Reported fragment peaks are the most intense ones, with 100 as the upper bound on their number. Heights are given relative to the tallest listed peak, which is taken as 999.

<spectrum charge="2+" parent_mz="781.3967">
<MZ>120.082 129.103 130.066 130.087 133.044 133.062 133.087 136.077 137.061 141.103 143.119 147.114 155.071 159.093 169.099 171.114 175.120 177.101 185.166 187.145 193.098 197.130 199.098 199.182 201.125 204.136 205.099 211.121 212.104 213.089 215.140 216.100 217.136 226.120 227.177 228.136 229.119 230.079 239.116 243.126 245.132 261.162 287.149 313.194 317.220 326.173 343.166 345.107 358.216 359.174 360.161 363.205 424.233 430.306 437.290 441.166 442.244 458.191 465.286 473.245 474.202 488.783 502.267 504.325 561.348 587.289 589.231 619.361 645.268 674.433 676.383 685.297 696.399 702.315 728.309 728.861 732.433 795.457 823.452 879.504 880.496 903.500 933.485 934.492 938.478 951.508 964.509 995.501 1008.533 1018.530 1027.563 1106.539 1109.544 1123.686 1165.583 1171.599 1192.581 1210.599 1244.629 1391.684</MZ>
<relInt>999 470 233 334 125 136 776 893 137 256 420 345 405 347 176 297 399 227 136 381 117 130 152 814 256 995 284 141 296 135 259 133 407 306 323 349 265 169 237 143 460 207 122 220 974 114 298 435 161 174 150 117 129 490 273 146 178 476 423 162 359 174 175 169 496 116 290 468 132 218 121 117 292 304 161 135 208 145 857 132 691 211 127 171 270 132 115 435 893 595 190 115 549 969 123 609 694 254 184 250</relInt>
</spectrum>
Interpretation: GFLGC(+57.02)FPDIIGTHK
Chance of being right: 90%
Calculated monoisotopic mass: 1560.7759 Da
Intensity explained: 13%
Organism: Homo sapiens
Precursor neutral mass: 1560.779 Da
Order not fixed by the main ion series: G1-F2, G4-C5, P7-I10, G11-H13
Marked peaks:
- 120.082: imm. F
- 880.496: y8
- 129.103: y1-H2O
- 147.114: y1
- 130.087: y1-NH3
- 205.099: b2
- 177.101: a2
- 1027.563: y9
- 1244.629: y11
- 442.244: y4
- 424.233: y4-H2O
- 133.044: imm. C(cam)

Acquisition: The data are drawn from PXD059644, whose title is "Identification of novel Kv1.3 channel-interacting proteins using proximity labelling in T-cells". The sample was taken from Homo sapiens. Sample conditions: strain: Jurkat clone E6-1; material: cells; medium: RPMI-1640 with 10% FBS. Proteins were cut into peptides with trypsin. The mass spectrometer was Q Exactive. Fragment m/z values are singly charged equivalents where a charge could be assigned, and as recorded otherwise.